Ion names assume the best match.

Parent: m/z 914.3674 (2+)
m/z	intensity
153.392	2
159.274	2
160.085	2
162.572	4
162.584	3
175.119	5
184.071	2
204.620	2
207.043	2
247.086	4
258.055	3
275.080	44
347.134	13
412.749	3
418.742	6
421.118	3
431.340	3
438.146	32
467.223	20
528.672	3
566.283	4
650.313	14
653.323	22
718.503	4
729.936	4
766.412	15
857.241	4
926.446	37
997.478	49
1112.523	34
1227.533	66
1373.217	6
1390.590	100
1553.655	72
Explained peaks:
175.119	y1
467.223	y3
653.323	y5
766.412	y6
926.446	y7
997.478	y8
1112.523	y9
1227.533	y10
1390.590	y11
1553.655	y12
275.080	b2
438.146	b3
258.055	b2-NH3
421.118	b3-NH3
247.086	a2
Likeliest peptide: NC(cam)YYDDAC(cam)LSVYER (very strong, 99%)
Modified residues: carbamidomethylation on C2 and carbamidomethylation on C8 | Calculated monoisotopic mass: 1826.7240 Da | Error: -2.0 ppm | Bond coverage: 10 of 13 | Protein: MAC-inhibitory protein (cd59a, A0A6P6PQV0) | Stretches of unproven order: N1-C2, S10-V11, Y12-E13

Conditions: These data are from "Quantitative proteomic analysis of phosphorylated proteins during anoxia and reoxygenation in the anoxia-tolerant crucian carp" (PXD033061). The sample is from Carassius carassius. Conditions of this sample: material: brain; extract: phosphopeptides (TiO2 enrichment). The proteins were cleaved with trypsin. Mass spectrometer: Q Exactive.